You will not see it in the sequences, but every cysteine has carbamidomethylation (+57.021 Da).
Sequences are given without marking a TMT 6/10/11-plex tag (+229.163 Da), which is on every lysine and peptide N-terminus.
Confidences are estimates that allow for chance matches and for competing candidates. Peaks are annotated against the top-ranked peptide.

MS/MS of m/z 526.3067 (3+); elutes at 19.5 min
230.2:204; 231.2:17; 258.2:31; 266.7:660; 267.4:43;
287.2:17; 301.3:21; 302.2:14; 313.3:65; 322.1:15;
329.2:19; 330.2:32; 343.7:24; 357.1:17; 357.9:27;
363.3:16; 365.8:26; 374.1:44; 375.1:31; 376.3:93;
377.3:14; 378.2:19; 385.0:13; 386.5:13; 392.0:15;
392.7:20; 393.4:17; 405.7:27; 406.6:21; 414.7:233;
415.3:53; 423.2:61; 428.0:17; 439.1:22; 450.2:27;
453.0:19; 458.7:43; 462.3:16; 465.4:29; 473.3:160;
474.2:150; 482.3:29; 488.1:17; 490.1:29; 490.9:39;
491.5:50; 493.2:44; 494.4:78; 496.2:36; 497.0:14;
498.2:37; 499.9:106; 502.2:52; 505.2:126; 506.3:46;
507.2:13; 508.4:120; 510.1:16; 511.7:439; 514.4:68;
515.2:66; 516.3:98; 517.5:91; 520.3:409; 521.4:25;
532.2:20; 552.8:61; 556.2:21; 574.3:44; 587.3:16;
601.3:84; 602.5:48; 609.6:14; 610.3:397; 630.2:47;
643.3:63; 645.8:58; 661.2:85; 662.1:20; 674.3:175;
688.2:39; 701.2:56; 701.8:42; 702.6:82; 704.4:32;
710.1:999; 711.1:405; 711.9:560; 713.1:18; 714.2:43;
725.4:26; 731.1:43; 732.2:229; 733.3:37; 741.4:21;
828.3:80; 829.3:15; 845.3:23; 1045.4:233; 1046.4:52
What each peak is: 266.7 y_2 2+, 374.1 b_2, 376.3 y_1, 377.3 y_1 isotope, 423.2 y_5 2+, 458.7 y_6 2+, 473.3 b_3, 502.2 y_7 2+, 520.3 precursor-H2O 3+, 532.2 y_2, 552.8 y_8 2+, 556.2 b_4-H2O, 574.3 b_4, 601.3 b_10 2+, 645.8 y_10 2+, 661.2 b_5, 662.1 b_5 isotope, 732.2 b_6, 733.3 b_6 isotope, 828.3 y_5-NH3, 845.3 y_5, 1045.4 b_9, 1046.4 b_9 isotope
Candidate sequences:
* GSVTSAPTDRK, probability 99%
PTMs: only the fixed ones
Theoretical neutral mass: 1575.8986 Da
Precursor error: -0.2 ppm
Share of listed intensity explained: 30%
Backbone bonds with an ion: 8 of 10
Protein: RNA exonuclease 4 (Rexo4, Q6PAQ4)
Protein's organism: Mus musculus
Measured neutral mass: 1575.898 Da
Stretches of unproven order: P7-D9

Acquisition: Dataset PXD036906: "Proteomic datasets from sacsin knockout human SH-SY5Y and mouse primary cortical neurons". The sample material stems from Mus musculus. Proteolytic enzyme: trypsin. Fragmented using CID. Fragments were measured at unit resolution, so match them within 0.5 m/z.